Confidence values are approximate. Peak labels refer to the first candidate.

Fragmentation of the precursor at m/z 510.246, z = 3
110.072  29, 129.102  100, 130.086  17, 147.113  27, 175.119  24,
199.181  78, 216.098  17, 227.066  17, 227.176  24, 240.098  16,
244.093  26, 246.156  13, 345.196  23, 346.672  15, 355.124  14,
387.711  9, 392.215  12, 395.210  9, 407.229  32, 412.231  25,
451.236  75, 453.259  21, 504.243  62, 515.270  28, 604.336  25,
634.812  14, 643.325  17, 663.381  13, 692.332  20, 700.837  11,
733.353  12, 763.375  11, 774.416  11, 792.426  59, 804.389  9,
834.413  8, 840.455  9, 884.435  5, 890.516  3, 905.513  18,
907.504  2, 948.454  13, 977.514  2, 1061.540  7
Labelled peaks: 175.119 [y1+], 216.098 [a2+], 227.066 [b2-NH3+], 244.093 [b2+], 345.196 [y5++], 355.124 [b3-NH3+], 451.236 [y7++], 504.243 [prec-H2O+++], 515.270 [y8++], 634.812 [y10-NH3++], 643.325 [y10++], 700.837 [y11++], 884.435 [y7-NH3+]
ID: QDQQQPDRPFNR
Estimated confidence: 0.99
Modified residues: none; Matched intensity: 34%; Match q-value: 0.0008; Residues the ladder does not order: P6-D7, R8-N11

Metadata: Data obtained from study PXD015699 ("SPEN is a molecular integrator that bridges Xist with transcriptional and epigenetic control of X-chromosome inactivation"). Organism: Mus musculus. The study asks how the Xist-binding protein SPEN mediates gene silencing during X-chromosome loss of activity in mouse embryos and embryonic stem cells. Proteomics after GFP-trap pull-down from nuclear extracts was used to identify protein partners of SPEN's SPOC domain. Recorded for this sample: material: nuclear extract; extract: GFP-trap immunoprecipitate. The protease used was trypsin. Data were collected with HCD fragmentation on Q Exactive HF-X.